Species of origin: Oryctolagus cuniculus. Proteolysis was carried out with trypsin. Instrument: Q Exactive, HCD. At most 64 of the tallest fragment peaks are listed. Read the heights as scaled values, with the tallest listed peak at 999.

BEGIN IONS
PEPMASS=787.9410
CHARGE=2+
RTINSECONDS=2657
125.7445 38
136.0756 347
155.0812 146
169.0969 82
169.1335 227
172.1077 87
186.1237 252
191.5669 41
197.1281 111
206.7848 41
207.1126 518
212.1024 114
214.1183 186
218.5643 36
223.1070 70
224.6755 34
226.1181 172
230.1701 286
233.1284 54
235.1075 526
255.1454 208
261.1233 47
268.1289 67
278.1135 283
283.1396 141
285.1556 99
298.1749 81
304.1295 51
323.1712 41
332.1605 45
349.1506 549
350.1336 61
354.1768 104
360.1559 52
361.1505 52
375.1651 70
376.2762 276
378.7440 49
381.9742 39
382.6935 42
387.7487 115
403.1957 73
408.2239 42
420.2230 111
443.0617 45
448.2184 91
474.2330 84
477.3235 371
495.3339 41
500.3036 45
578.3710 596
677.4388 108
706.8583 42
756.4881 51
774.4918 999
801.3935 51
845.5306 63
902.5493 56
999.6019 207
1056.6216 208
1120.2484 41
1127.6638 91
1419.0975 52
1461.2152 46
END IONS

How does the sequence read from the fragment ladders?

Precursor m/z 787.9410, charge 2+, neutral mass 1573.867 Da.

y ladder, read from the C-terminal end, beginning with water plus a proton (19.018):
y1 376.2762: +357.2584 = K(+229.16)
y2 477.3235: +101.0473 = T
y3 578.3710: +101.0475 = T
y4 677.4388: +99.0678 = V
y5 774.4918: +97.0530 = P
y6 845.5306: +71.0388 = A
y7 902.5493: +57.0187 = G
y8 999.6019: +97.0526 = P
y9 1056.6216: +57.0197 = G
y10 1127.6638: +71.0422 = A
Beyond the last y ion, up to the whole peptide (MH+): 447.21 = an unassigned stretch

b ions read from the N-terminal end; the starting point is a proton (1.007):
b2 235.1075: +234.1002 = a gap that may be A + Y, or F + S, or H + P (this step gives no order)
b3 349.1506: +114.0431 = N
b4 448.2184: +99.0678 = V
b? 801.3935: +353.1751 = an unassigned stretch

From these steps alone: (234.1002 Da)NVAGPGAPVTTK(+229.16).

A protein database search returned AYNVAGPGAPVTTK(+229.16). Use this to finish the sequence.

- AY: calculated 234.100, observed 234.1002
Calculated mass 1573.867 Da; observed 1573.867 Da.

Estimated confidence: 99%
Peaks accounted for: Y immonium = 136.0756; int(GP) = 155.0812; int(AP) = 169.0969; int(PV-CO) = 169.1335; int(NV-CO) = 186.1237; int(PV) = 197.1281; a(2) = 207.1126; int(GPG) = 212.1024; int(NV) = 214.1183; int(AGP) = 226.1181; intact tag = 230.1701; b(2) = 235.1075; int(YN) = 278.1135; int(AGPG) = 283.1396; int(NVA) = 285.1556; int(PVT) = 298.1749; int(PGAP) = 323.1712; b(3) = 349.1506; y(1) = 376.2762; a(4) = 420.2230; b(4) = 448.2184; y(2) = 477.3235; y(8)++ = 500.3036; y(3) = 578.3710; y(4) = 677.4388; y(5)-H2O = 756.4881; y(5) = 774.4918; b(9) = 801.3935; y(6) = 845.5306; y(7) = 902.5493; y(8) = 999.6019; y(9) = 1056.6216; y(10) = 1127.6638